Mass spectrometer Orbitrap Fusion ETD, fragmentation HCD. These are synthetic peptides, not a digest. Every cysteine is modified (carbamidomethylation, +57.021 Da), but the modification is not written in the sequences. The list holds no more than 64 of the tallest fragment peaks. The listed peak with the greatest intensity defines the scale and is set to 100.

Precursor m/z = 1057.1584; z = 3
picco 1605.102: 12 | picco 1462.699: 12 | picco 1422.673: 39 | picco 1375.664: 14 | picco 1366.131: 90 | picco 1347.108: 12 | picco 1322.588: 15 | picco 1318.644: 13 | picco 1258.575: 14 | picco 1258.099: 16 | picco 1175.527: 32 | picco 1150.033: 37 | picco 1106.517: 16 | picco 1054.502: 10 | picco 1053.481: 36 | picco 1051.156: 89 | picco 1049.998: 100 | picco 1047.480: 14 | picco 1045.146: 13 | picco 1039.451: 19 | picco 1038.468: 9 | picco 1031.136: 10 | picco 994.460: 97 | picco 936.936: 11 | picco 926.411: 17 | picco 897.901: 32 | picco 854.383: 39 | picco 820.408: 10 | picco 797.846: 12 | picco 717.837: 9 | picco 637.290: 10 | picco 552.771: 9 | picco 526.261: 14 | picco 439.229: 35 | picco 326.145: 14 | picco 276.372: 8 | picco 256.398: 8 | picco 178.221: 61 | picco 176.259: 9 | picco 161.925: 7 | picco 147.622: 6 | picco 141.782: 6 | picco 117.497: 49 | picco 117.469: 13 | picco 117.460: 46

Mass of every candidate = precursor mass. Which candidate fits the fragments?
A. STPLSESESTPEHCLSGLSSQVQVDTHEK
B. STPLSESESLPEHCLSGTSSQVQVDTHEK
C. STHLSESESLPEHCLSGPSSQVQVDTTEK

C fits best. Matched ions (b and y): 0 for A, 0 for B and 21 for C.

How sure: 0.99
Interpreted peaks: 1049.998: y19++, 994.460: y27+++, 1366.131: y25++, 1051.156: prec-H2O+++, 1422.673: y26++, 854.383: b15++, 1150.033: y21++, 1053.481: b10-H2O, 439.229: b4, 897.901: b16++, 1175.527: b22++, 926.411: b17++, 1258.099: y23++, 1106.517: y20++, 1322.588: y24++, 326.145: b3, 526.261: b5, 1375.664: y13, 1318.644: y12, 797.846: b14++, 1462.699: y14, 936.936: y17++, 820.408: y7, 637.290: b6-H2O, 717.837: b13++